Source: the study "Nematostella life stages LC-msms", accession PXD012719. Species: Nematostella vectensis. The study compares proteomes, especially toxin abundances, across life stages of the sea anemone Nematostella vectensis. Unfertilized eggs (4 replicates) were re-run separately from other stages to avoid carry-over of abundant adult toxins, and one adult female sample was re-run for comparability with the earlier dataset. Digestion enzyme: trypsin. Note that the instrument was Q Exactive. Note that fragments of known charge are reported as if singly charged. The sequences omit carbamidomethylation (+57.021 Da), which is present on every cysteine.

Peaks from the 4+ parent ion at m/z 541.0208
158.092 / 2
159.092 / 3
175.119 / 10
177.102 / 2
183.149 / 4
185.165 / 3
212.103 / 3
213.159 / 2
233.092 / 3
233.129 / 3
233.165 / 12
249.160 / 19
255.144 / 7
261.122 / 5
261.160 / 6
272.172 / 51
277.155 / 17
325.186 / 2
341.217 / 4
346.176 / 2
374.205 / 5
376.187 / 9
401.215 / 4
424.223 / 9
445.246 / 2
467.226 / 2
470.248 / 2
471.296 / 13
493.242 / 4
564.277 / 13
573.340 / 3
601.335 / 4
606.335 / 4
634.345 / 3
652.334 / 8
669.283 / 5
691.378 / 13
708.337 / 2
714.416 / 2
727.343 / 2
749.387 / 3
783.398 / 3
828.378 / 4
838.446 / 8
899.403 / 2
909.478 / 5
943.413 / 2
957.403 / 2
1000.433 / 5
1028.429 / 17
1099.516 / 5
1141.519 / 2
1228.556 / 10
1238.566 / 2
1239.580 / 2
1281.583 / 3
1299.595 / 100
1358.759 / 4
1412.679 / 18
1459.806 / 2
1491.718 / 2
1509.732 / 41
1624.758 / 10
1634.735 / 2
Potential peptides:
1. YLFIDPLAERDTYYEPR 99%
Mods: none; Elemental formula: C101H145N23O30; Bond coverage: 14 of 16; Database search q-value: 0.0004; Order not shown by the fragments: Y1-L2, D11-T12
Fragment matches: y10 1299.595, y2 272.172, y12 1509.732, a2 249.160, y11 1412.679, b2 277.155, y4 564.277, int(LF-CO) 233.165, y1 175.119, y9 1228.556, y13 1624.758, int(FID) 376.187, b3 424.223, b5 652.334, y2-NH3 255.144, int(LF) 261.160, y8 1099.516, y3 401.215, b6 749.387, y10-H2O 1281.583, y12-H2O 1491.718, y1-NH3 158.092, y7 943.413, y5 727.343